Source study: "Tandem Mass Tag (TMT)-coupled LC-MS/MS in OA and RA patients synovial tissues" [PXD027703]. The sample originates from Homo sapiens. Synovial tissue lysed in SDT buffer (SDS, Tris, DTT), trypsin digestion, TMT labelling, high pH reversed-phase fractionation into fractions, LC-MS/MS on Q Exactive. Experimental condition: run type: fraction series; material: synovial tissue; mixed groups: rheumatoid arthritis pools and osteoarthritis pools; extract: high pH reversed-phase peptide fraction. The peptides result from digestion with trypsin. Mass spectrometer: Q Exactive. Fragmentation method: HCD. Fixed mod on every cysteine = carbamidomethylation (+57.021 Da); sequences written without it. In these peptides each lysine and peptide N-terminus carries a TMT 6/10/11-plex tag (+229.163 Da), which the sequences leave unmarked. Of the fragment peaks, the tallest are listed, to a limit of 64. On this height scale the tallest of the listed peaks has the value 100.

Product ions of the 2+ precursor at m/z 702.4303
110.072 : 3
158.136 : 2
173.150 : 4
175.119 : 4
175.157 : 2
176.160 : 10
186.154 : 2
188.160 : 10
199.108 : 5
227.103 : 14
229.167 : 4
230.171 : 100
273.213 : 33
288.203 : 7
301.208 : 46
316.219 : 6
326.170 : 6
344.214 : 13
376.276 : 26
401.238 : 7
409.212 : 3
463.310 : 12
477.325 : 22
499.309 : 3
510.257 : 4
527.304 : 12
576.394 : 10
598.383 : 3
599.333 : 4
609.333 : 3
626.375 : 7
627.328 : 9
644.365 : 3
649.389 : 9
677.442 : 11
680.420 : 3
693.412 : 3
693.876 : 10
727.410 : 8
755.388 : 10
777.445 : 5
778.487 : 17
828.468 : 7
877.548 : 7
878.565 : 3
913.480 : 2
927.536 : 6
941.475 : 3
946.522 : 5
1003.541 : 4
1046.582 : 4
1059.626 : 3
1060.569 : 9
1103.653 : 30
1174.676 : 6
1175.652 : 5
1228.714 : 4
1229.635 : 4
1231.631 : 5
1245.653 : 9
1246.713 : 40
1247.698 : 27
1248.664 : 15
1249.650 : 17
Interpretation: APEVTTVTK (confidence 99%)
Modifications: only the fixed ones
Mass error: +1.7 ppm
Backbone bonds with an ion: 7 of 8
Observed mass: 1402.846 Da
Residues the ladder does not order: P2-E3
Matched peaks: cleaved tag = 230.171, a1 = 273.213, b1 = 301.208, PEV internal = 326.170, y1 = 376.276, y2 = 477.325, a3 = 499.309, b3 = 527.304, y3 = 576.394, b4 = 626.375, y4 = 677.442, y5 = 778.487, b6 = 828.468, b7 = 927.536, y8 = 1103.653
Probably mixed in: NGPEQWSK/2 at m/z 702.39, with b2 = 401.238, y2 = 463.310, b4 = 627.328, y3 = 649.389, b5 = 755.388, y4 = 777.445, b6 = 941.475, y6 = 1003.541, y7 = 1060.569